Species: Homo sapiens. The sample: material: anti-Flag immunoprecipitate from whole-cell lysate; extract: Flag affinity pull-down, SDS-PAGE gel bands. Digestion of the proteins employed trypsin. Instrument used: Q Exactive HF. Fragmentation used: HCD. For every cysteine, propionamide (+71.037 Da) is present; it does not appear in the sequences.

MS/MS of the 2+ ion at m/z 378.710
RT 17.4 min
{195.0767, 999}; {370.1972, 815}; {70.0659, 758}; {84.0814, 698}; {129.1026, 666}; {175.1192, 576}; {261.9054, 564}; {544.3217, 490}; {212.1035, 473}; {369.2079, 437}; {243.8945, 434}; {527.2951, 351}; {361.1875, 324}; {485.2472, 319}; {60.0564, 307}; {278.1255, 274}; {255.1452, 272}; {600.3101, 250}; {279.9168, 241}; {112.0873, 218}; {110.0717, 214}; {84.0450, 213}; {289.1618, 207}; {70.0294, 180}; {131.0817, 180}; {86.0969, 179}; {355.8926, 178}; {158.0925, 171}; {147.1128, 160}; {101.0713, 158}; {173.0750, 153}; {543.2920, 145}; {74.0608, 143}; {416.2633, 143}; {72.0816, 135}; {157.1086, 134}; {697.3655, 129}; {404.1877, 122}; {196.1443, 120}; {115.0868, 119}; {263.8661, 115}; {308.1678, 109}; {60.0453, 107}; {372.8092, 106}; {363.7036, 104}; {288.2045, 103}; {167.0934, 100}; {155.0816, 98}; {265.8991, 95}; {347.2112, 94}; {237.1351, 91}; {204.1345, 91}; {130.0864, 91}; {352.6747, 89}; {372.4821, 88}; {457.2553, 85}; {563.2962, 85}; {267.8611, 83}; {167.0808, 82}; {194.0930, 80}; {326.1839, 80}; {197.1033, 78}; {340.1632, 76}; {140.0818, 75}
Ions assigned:
y_1 +R: 175.1192
y_5: 543.2920
y_6 +G: 600.3101
b_5: 485.2472
y_1-H2O: 157.1086
y_1-NH3: 158.0925
y_2-NH3: 255.1452
b_2-NH3: 197.1033
a_5: 457.2553
precursor-NH3++: 370.1972
Imm-S: 60.0453
Imm-P: 70.0659
Imm-R-NH3: 112.0873
Leading candidate: RGPSSPR - fairly confident
Calculated mass: 755.4038 Da
Explained intensity: 26%
Protein match: Isoform 5 of RNA-binding protein 10 (RBM10, P98175-5)
Observed mass: 755.405 Da